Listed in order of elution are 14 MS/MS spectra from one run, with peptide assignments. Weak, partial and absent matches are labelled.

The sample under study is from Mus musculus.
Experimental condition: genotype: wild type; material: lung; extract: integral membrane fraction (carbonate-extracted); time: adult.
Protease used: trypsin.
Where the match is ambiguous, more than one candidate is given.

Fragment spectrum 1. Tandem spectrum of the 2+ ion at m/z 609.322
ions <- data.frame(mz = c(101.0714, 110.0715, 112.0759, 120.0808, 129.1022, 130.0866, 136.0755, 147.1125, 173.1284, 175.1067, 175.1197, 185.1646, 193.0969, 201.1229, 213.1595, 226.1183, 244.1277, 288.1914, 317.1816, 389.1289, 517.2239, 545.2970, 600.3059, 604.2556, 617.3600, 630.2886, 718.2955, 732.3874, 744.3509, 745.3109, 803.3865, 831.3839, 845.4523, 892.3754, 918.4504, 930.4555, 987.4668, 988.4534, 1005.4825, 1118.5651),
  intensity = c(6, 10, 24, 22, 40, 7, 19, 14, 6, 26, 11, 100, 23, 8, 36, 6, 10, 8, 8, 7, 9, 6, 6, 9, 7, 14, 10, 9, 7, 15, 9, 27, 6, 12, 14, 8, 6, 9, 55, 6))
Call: none found
Neutral mass: 1216.629 Da

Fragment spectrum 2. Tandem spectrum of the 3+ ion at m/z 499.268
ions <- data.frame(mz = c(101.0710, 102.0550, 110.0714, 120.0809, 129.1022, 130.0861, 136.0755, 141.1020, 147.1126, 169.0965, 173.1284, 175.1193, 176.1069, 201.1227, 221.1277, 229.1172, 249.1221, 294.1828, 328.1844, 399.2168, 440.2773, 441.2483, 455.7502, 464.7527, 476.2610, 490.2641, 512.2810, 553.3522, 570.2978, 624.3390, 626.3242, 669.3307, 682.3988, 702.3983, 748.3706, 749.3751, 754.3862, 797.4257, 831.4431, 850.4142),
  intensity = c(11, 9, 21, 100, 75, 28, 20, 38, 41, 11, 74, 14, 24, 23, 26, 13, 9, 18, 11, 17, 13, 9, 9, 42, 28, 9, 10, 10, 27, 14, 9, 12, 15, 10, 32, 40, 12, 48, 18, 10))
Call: K(+57.02)IAKDEGANAFFK (very weak, 25%); or KIAK(+57.02)DEGANAFFK (very weak, 20%); or (+57.02)-KIAKDEGANAFFK (very weak, 15%); or KIAKD(+57.02)EGANAFFK (very weak, 5%)
Neutral mass: 1494.782 Da
What each peak is (top candidate): {"120.0809": "imm. F", "129.1022": "y1-H2O", "147.1126": "y1", "141.1020": "b2-H2O^2", "130.0861": "y1-NH3", "221.1277": "y3^2", "294.1828": "y2", "754.3862": "y7", "512.2810": "y4", "441.2483": "y3", "102.0550": "imm. E", "626.3242": "y5"}

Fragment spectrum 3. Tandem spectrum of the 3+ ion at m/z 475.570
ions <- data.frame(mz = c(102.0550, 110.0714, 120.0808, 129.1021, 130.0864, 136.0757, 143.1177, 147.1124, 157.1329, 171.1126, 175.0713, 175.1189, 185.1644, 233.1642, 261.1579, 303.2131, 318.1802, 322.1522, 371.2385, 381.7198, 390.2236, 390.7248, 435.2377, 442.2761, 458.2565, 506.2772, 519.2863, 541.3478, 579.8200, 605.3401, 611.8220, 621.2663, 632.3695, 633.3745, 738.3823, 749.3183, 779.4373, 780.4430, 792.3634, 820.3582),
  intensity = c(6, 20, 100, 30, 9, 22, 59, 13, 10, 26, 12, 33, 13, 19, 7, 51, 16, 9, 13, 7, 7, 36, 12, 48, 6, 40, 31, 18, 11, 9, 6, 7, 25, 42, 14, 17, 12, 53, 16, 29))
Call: DSFRDQAVAIM(+15.99)R (very strong, 99%)
Theoretical neutral mass: 1423.6878 Da
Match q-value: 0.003
Neutral mass: 1423.688 Da
Residues the ladder does not order: D1-S2, F3-D5
What each peak is: {"120.0808": "imm. F", "442.2761": "y4-CH4SO", "506.2772": "y4", "175.1189": "y1", "820.3582": "b7", "541.3478": "y5-CH4SO", "749.3183": "b6", "792.3634": "a7", "371.2385": "y3-CH4SO", "435.2377": "y3", "175.0713": "a2", "579.8200": "y10-CH4SO^2", "605.3401": "y5", "322.1522": "y2", "621.2663": "b5", "611.8220": "y10^2"}

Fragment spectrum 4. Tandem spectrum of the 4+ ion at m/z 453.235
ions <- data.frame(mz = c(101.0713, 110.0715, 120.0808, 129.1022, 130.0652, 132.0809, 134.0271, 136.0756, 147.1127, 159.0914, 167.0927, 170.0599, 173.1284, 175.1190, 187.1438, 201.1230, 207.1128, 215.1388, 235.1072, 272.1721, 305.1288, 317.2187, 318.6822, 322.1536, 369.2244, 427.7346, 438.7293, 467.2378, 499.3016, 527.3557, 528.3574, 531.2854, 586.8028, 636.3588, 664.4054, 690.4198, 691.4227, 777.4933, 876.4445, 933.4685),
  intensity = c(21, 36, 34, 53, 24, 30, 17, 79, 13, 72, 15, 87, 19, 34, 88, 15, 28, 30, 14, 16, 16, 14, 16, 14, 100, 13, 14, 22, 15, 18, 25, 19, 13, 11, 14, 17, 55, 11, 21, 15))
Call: WYASLQKPSWH(+57.02)PPR (very weak, 30%); or WYASLQK(+57.02)PSWHPPR (very weak, 10%)
Neutral mass: 1808.911 Da
What each peak is (top candidate): {"369.2244": "y3", "136.0756": "imm. Y", "159.0914": "imm. W", "110.0715": "imm. H", "175.1190": "y1", "467.2378": "y7^2", "101.0713": "imm. Q", "531.2854": "y8^2", "272.1721": "y2", "933.4685": "y7", "322.1536": "a2", "586.8028": "y9-NH3^2"}

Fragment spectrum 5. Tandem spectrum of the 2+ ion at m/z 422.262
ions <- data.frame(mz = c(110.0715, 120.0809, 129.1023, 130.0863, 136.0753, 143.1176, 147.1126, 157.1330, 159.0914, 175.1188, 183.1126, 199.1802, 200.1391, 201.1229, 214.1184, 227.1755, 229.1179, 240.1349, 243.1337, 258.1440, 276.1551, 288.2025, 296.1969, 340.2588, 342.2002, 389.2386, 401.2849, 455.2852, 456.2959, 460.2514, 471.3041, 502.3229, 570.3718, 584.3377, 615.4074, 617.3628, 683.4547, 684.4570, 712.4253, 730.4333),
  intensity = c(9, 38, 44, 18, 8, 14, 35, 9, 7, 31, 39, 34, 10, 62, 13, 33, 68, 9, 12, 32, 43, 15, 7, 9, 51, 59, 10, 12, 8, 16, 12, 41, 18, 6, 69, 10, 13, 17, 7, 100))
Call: LDLLLEK (strong, 90%)
Theoretical neutral mass: 842.5113 Da
Neutral mass: 842.509 Da
Residues the ladder does not order: none
What each peak is: {"730.4333": "y6", "615.4074": "y5", "229.1179": "b2", "201.1229": "a2", "389.2386": "y3", "342.2002": "b3", "129.1023": "y1-H2O", "276.1551": "y2", "502.3229": "y4", "147.1126": "y1", "199.1802": "int LL-CO", "227.1755": "int LL", "258.1440": "y2-H2O", "130.0863": "y1-NH3", "455.2852": "b4", "243.1337": "int LE", "340.2588": "int LLL", "712.4253": "y6-H2O"}

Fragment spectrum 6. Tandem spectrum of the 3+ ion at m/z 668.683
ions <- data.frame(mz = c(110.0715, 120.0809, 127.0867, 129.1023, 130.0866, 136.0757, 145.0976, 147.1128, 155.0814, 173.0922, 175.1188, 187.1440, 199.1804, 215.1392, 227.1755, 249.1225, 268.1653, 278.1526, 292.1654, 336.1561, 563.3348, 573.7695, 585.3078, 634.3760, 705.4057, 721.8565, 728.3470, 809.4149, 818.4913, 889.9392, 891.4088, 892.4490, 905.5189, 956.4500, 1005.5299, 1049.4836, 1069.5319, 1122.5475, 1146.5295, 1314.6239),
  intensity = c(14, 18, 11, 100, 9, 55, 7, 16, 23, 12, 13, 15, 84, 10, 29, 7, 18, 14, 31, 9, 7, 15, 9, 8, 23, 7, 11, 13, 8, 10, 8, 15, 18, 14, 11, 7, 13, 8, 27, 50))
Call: LLTAYKPAPGTYC(+71.04)YIMK (moderate, 70%)
Neutral mass: 2003.027 Da
What each peak is: {"129.1023": "y1-H2O", "199.1804": "a2", "136.0757": "imm. Y", "1314.6239": "y11", "292.1654": "int YK", "227.1755": "b2", "1146.5295": "y9", "155.0814": "int PG", "147.1128": "y1", "573.7695": "y9^2", "187.1440": "int LT-CO", "278.1526": "y2", "173.0922": "int TA", "728.3470": "y5", "127.0867": "int PG-CO", "215.1392": "int LT", "130.0866": "y1-NH3", "336.1561": "int TAY", "891.4088": "y6", "721.8565": "y12^2", "1049.4836": "y8", "145.0976": "int TA-CO"}

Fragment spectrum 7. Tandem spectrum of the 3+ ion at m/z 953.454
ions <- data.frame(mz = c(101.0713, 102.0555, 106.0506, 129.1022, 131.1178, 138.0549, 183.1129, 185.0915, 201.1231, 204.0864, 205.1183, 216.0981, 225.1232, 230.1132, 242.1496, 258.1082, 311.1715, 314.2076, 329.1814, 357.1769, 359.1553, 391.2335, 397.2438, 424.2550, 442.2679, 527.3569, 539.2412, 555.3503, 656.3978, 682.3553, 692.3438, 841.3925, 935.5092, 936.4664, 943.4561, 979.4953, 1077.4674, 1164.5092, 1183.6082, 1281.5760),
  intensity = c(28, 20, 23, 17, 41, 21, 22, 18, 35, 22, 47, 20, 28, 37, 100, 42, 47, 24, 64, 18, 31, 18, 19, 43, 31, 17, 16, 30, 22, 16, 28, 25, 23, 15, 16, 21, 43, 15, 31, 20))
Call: LQSLLTSQENSSTTSPARNS(+79.97)LTQEVS (weak, 50%); or LQSLLTSQENSSTTS(+79.97)PARNSLTQEVS (very weak, 10%); or LQSLLTSQENSSTTSPARNSLT(+79.97)QEVS (very weak, 5%)
Neutral mass: 2857.340 Da
What each peak is (top candidate): {"242.1496": "b2", "329.1814": "b3", "311.1715": "b3-H2O", "205.1183": "y2", "424.2550": "b4-H2O", "258.1082": "int QE", "230.1132": "int TQ", "201.1231": "int SL", "1183.6082": "b11-H2O", "442.2679": "b4", "359.1553": "int TQE", "555.3503": "b5", "101.0713": "imm. Q", "225.1232": "b2-NH3", "314.2076": "int SLL", "106.0506": "y1", "656.3978": "b6", "183.1129": "int SL-H2O", "216.0981": "int QS", "102.0555": "imm. E", "1281.5760": "y11", "357.1769": "int QEV", "185.0915": "int SP", "527.3569": "a5"}

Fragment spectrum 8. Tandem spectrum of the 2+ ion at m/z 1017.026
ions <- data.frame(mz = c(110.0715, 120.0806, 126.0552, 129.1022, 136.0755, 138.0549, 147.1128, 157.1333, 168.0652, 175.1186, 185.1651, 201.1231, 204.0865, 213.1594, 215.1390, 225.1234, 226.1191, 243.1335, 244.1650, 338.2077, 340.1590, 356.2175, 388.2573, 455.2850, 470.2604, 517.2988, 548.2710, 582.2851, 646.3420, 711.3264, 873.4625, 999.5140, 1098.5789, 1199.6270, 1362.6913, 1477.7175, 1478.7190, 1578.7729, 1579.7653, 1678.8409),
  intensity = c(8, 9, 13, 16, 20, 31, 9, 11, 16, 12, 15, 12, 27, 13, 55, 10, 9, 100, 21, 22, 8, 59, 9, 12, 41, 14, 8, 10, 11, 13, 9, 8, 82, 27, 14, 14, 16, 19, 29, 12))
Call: EIIVTDYTPQNLQ(+0.98)ELQK (strong, 95%)
Theoretical neutral mass: 2032.0365 Da
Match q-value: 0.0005
Neutral mass: 2032.037 Da
Residues the ladder does not order: E1-I2, P9-Q10, N11-L12, L15-Q16
What each peak is: {"243.1335": "b2", "1098.5789": "y9", "356.2175": "b3", "215.1390": "a2", "1579.7653": "y13 M+1", "1199.6270": "y10", "338.2077": "b3-H2O", "136.0755": "imm. Y", "1578.7729": "y13", "129.1022": "y1-H2O", "1478.7190": "y12 M+1", "185.1651": "int IV-CO", "1362.6913": "y11", "517.2988": "y4", "1477.7175": "y12", "213.1594": "int IV", "711.3264": "int PQNLQ(+0.98)E", "455.2850": "b4", "201.1231": "int VT", "646.3420": "y5", "582.2851": "int PQNLQ(+0.98)", "225.1234": "b2-H2O", "873.4625": "y7", "147.1128": "y1", "226.1191": "int PQ", "388.2573": "y3", "340.1590": "int PQN"}

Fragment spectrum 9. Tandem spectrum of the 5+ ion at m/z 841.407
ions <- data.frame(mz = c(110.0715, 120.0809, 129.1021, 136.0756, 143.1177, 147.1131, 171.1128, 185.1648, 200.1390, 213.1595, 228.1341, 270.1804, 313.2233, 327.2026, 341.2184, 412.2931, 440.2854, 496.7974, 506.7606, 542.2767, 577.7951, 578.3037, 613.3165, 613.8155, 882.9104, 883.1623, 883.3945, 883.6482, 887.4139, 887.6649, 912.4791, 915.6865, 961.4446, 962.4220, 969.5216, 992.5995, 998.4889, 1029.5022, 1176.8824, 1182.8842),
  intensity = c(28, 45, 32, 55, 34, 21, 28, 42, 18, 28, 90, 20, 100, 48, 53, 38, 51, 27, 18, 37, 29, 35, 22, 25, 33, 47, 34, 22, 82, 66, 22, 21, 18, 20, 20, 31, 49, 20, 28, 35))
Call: no reliable match
Neutral mass: 4201.999 Da

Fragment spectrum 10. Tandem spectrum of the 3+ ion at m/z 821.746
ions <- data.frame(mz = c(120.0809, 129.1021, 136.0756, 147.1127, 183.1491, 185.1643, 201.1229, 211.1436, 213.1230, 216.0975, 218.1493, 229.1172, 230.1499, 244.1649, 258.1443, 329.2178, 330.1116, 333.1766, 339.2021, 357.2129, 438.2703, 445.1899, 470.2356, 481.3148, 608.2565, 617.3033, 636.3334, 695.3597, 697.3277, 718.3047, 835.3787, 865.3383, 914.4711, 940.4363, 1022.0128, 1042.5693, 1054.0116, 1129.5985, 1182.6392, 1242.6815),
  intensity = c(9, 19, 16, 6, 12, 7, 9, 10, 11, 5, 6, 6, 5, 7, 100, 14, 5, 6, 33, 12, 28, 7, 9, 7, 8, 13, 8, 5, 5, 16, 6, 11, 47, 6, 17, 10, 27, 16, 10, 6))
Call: SGLVPIQVC(+47.98)EM(+15.99)LSKPSIFHDAK (strong, 85%)
Theoretical neutral mass: 2462.2185 Da
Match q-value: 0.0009
Neutral mass: 2462.216 Da
Residues the ladder does not order: S1-L3, P5-V8, C9-E10, P15-I17
What each peak is: {"258.1443": "b3", "914.4711": "y8", "339.2021": "b4-H2O", "438.2703": "int VPIQ", "1054.0116": "y18^2", "129.1021": "y1-H2O", "1022.0128": "y18-CH4SO^2", "718.3047": "int PIQVC(+47.98)E", "1129.5985": "y10", "329.2178": "a4", "617.3033": "y5", "183.1491": "int PI-CO", "357.2129": "b4", "211.1436": "int PI", "1042.5693": "y9", "201.1229": "y2-NH3", "470.2356": "y4", "120.0809": "imm. F", "147.1127": "y1", "333.1766": "y3", "1242.6815": "y11", "218.1493": "y2", "940.4363": "y16-NH3^2", "835.3787": "y14^2", "695.3597": "y12^2", "697.3277": "int PSIFHD", "230.1499": "a3"}

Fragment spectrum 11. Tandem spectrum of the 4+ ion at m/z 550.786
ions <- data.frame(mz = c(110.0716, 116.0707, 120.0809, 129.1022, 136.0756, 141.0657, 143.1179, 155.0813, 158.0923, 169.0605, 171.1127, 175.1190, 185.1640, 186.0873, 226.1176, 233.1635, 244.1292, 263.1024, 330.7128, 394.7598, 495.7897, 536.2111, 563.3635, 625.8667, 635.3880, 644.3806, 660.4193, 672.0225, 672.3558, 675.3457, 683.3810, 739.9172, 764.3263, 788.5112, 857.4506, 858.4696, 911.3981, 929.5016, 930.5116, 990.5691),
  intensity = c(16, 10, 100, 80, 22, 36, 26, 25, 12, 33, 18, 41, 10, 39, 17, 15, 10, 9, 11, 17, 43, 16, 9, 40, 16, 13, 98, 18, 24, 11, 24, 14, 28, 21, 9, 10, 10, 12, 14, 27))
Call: ANP(+15.99)GFSMLDFLSDKPFIKR with an M+1 precursor (moderate, 75%); or ANPGFSM(+15.99)LDFLSDKPFIKR with an M+1 precursor (very weak, 20%)
Neutral mass: 2199.115 Da (M+1 peak)
What each peak is (top candidate): {"120.0809": "imm. F", "660.4193": "y5", "495.7897": "y8^2", "175.1190": "y1", "625.8667": "y10^2", "186.0873": "b2", "169.0605": "b2-NH3", "990.5691": "y8", "672.3558": "y17^3 M+1", "683.3810": "y11^2", "788.5112": "y6", "672.0225": "y17^3", "394.7598": "y6^2", "739.9172": "y12^2", "158.0923": "a2", "330.7128": "y5^2", "244.1292": "int DK", "563.3635": "y4", "263.1024": "int DF"}

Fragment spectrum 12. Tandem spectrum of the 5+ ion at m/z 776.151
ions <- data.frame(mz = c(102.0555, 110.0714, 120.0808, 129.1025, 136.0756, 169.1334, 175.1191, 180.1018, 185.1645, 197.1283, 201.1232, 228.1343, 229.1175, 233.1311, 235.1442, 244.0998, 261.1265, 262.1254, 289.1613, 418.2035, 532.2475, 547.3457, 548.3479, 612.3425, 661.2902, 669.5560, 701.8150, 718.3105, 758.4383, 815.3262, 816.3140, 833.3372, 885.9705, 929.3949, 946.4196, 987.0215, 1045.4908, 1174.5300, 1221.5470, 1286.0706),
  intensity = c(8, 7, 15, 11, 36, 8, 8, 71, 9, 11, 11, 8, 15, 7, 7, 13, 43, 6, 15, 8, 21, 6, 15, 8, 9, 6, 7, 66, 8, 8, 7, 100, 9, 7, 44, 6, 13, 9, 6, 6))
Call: IM(+15.99)INFNPHFDLEDRDC(+57.02)KYDYVEVIDGENEGGR with an M+1 precursor (strong, 85%)
Theoretical neutral mass: 3874.7203 Da
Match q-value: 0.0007
Neutral mass: 3875.719 Da (M+1 peak)
Residues the ladder does not order: I1-M2, I3-V21
What each peak is: {"833.3372": "y8", "718.3105": "y7", "946.4196": "y9", "261.1265": "b2", "136.0756": "imm. Y", "532.2475": "y5", "229.1175": "int DL", "289.1613": "y3", "120.0808": "imm. F", "1045.4908": "y10", "201.1232": "int DL-CO", "197.1283": "b2-CH4SO", "1174.5300": "y11", "661.2902": "y6", "175.1191": "y1", "418.2035": "y4", "102.0555": "imm. E", "815.3262": "y8-H2O", "228.1343": "int IN", "816.3140": "y8-NH3", "929.3949": "y9-NH3", "233.1311": "a2", "110.0714": "imm. H"}

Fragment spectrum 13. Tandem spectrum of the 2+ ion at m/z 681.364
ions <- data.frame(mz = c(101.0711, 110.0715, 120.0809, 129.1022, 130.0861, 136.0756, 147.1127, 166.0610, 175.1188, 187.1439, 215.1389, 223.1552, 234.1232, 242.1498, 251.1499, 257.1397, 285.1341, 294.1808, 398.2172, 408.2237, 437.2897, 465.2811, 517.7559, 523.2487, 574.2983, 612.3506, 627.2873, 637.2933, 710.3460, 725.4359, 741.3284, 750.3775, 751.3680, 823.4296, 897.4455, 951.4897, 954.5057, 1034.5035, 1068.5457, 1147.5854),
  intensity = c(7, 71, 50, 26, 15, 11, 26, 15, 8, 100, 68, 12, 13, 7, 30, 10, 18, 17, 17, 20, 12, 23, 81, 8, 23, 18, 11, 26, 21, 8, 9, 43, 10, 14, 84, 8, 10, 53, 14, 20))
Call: TIIHFINDNFK (very strong, 99%)
Theoretical neutral mass: 1360.7139 Da
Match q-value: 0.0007
Neutral mass: 1360.713 Da
Residues the ladder does not order: T1-I2
What each peak is: {"187.1439": "a2", "897.4455": "y7", "517.7559": "y8^2", "110.0715": "imm. H", "215.1389": "b2", "1034.5035": "y8", "120.0809": "imm. F", "750.3775": "y6", "251.1499": "int IH", "637.2933": "y5", "147.1127": "y1", "129.1022": "y1-H2O", "465.2811": "b4", "574.2983": "y9^2", "408.2237": "y3", "1147.5854": "y9", "285.1341": "int HF", "612.3506": "b5", "294.1808": "y2", "398.2172": "int IHF", "130.0861": "y1-NH3", "1068.5457": "b9", "437.2897": "a4", "223.1552": "int IH-CO", "954.5057": "b8", "257.1397": "int HF-CO", "523.2487": "y4", "725.4359": "b6"}

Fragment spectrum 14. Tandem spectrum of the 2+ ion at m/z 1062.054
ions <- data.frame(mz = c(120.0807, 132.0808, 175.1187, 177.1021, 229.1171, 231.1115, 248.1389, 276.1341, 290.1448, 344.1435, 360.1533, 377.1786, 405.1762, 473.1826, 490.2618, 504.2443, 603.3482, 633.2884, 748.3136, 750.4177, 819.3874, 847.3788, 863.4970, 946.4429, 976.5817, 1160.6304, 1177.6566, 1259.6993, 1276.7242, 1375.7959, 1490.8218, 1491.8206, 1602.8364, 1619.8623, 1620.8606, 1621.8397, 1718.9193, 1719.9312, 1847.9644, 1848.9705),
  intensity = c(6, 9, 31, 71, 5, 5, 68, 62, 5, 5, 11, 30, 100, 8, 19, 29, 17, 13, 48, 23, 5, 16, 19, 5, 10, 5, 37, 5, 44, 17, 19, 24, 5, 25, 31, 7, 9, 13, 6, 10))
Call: (+57.02)-FAEVEDVVNSILFLLSDR (moderate, 75%)
Neutral mass: 2122.093 Da
What each peak is: {"405.1762": "b3", "177.1021": "a1", "248.1389": "a2", "276.1341": "b2", "748.3136": "b6", "1276.7242": "y11", "1177.6566": "y10", "175.1187": "y1", "1620.8606": "y14 M+1", "377.1786": "y3", "504.2443": "b4", "1619.8623": "y14", "1491.8206": "y13 M+1", "750.4177": "y6", "863.4970": "y7", "490.2618": "y4", "1490.8218": "y13", "1375.7959": "y12", "603.3482": "y5", "847.3788": "b7", "1719.9312": "y15 M+1", "633.2884": "b5", "360.1533": "y3-NH3", "976.5817": "y8", "1848.9705": "y16 M+1", "1718.9193": "y15", "1847.9644": "y16", "120.0807": "imm. F", "1160.6304": "y10-NH3", "344.1435": "int VED", "819.3874": "a7", "229.1171": "int EV", "946.4429": "b8", "1259.6993": "y11-NH3", "290.1448": "y2", "1602.8364": "y14-NH3"}